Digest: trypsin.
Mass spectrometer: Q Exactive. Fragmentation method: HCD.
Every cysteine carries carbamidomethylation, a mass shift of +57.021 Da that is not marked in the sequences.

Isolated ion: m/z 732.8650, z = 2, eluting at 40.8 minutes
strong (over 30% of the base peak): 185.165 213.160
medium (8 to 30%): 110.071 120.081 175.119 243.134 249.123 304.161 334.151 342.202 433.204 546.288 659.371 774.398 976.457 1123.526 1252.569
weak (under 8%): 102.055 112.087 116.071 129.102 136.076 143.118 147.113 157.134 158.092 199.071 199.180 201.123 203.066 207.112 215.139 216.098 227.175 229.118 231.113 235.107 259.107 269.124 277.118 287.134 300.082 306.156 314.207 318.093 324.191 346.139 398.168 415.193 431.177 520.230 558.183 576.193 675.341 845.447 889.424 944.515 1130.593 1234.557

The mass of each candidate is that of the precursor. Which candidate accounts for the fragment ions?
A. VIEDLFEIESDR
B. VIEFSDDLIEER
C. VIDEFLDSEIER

Answer: B

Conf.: 99%
Annotated peaks: {"102.055": "E immonium", "112.087": "R-17 immonium", "120.081": "F immonium", "158.092": "y(1)-17", "175.119": "y(1)", "185.165": "a(2)", "199.180": "int. LI-28", "201.123": "int. DL-28", "203.066": "int. SD", "207.112": "int. FS-28", "213.160": "b(2)", "215.139": "int. IE-28", "227.175": "int. LI", "229.118": "int. DL", "235.107": "int. FS", "243.134": "int. IE", "249.123": "int. EF-28", "259.107": "int. EF-18", "277.118": "int. EF", "287.134": "y(2)-17", "300.082": "int. SDD-18", "304.161": "y(2)", "314.207": "a(3)", "318.093": "int. SDD", "324.191": "b(3)-18", "342.202": "b(3)", "415.193": "y(3)-18", "431.177": "int. SDDL", "433.204": "y(3)", "546.288": "y(4)", "659.371": "y(5)", "774.398": "y(6)", "889.424": "y(7)", "976.457": "y(8)", "1123.526": "y(9)", "1234.557": "y(10)-18", "1252.569": "y(10)"}